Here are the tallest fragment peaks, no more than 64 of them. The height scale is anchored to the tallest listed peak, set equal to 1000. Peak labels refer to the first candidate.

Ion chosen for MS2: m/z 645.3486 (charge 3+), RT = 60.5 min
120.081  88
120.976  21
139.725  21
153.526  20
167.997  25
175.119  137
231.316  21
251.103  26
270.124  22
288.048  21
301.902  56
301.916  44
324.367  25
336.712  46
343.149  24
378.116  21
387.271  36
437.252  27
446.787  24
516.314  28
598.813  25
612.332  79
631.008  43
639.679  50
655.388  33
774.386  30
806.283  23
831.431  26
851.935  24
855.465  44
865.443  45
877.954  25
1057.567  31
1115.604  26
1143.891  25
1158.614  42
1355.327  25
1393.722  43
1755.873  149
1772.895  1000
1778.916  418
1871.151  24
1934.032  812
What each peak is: y1 +R = 175.119 | y3 +IV = 387.271 | y4 +E = 516.314 | y5²⁺ +R = 336.712 | b3 +(tmtpro)-GYS = 612.332 | b11²⁺ = 774.386 | y5-NH3 = 655.388 | y7-NH3 = 855.465 | y9-NH3 = 1057.567 | y10-NH3 = 1158.614 | prec-NH3³⁺ = 639.679 | prec = 1934.032 | F immonium = 120.081
Call: (tmtpro)-GYSFTTTAEREIVR
Confidence: highly likely
PTMs: a TMTpro tag on the N-terminus; Calculated monoisotopic mass: 1933.0230 Da; Share of listed intensity explained: 39%; Cleavages seen: 5 of 13; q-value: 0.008; Measured neutral mass: 1933.024 Da; Residues whose order the peaks leave open: G1-S3, F4-E9, I12-V13

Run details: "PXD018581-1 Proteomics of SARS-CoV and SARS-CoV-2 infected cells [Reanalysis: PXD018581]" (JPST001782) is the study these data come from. Sample conditions: organism: Homo sapiens; strain: H1299; material: cells. Proteolysis was carried out with trypsin. Instrument for these spectra: Q Exactive HF-X.